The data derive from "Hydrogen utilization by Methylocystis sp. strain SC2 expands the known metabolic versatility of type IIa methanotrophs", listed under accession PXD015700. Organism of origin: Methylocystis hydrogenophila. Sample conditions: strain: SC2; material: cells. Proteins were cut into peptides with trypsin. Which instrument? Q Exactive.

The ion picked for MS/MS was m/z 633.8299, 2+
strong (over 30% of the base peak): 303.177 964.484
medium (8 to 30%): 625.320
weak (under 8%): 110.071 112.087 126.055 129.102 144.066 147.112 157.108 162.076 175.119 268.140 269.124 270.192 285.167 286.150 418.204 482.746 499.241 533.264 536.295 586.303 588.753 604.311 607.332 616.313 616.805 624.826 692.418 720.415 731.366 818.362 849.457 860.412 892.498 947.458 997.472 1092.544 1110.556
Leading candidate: RLHEAIEDQR
Probability correct: 99%
Modified residues: none
Mass error: -1.9 ppm
Intensity explained: 92%
Bonds covered: 9 of 9
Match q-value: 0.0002
Residues the ladder does not order: none
Explained peaks: immonium H (110.07); immonium R-NH3 (112.09); y1-H2O (157.11); y1 (175.12); b2 (270.19); y2-H2O (285.17); y2-NH3 (286.15); y2 (303.18); y3 (418.20); b8²⁺ (482.75); y8²⁺ (499.24); b4 (536.30); b5 (607.33); p-H2O²⁺ (624.83); p-NH3²⁺ (625.32); a6 (692.42); b6 (720.42); y6 (731.37); b7 (849.46); y7 (860.41); b8-NH3 (947.46); b8 (964.48); y8 (997.47); b9 (1092.54); y9 (1110.56)